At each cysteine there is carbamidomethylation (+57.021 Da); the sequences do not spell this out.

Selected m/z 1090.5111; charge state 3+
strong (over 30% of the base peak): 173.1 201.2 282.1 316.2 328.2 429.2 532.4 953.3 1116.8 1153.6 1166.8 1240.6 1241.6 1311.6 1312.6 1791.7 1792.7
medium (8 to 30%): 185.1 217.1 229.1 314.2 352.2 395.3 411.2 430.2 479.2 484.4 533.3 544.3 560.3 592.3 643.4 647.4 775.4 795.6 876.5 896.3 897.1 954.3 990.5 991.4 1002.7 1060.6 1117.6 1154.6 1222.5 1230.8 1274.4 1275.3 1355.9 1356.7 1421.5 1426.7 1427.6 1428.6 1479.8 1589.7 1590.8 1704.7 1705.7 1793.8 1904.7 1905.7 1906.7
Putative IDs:
1. SLIDMYSEVLDVLSDYDASYNTQDHLPR(+10.01) - 0.99
Modifications: a heavy SILAC label on R28 | Chemical formula: C136[13C]6H215N31[15N]4O51S | Precursor error: +0.2 ppm | Backbone bonds with an ion: 24 of 27
Peak assignments:
| m/z | ion |
|---|---|
| 173.1 | a2 |
| 201.2 | b2 |
| 282.1 | y2 |
| 532.4 | y4 |
| 429.2 | b4 |
| 1311.6 | y11 |
| 1240.6 | y10 |
| 1116.8 | y19^2 |
| 1153.6 | y9 |
| 1312.6 | y11 iso1 |
| 1791.7 | y15 |
| 1241.6 | y10 iso1 |
| 953.3 | y16^2 |
| 1426.7 | y12 |
| 1427.6 | y12 iso1 |
| 647.4 | y5 |
| 395.3 | y3 |
| 990.5 | y8 |
| 1274.4 | y22^2 |
| 1002.7 | y17^2 |
| 411.2 | b4-H2O |
| 1589.7 | y13 |
| 1590.8 | y13 iso1 |
| 430.2 | b4 iso1 |
| 1705.7 | y14 iso1 |
| 1154.6 | y9 iso1 |
| 1355.9 | y23^2 |
| 876.5 | y7 |
| 795.6 | y13^2 |
| 1230.8 | y21^2 |
| 533.3 | y4 iso1 |
| 991.4 | y8 iso1 |
| 1704.7 | y14 |
| 775.4 | y6 |
| 314.2 | b3 |
| 896.3 | y15^2 |
| 185.1 | y1 |
| 1904.7 | y16 |
| 1421.5 | y24^2 |
| 560.3 | b5 |

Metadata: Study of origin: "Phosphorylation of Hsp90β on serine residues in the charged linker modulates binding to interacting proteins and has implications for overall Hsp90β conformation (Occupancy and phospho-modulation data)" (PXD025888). Material from Homo sapiens was analysed. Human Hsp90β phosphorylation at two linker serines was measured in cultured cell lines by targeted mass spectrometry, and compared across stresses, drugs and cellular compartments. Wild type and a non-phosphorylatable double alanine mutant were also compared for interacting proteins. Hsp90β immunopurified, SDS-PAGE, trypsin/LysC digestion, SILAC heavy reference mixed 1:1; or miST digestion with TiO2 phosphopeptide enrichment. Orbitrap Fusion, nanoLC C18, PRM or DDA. MS/MS acquired on Orbitrap Fusion. The fragment scans are low resolution (about ±0.5 m/z).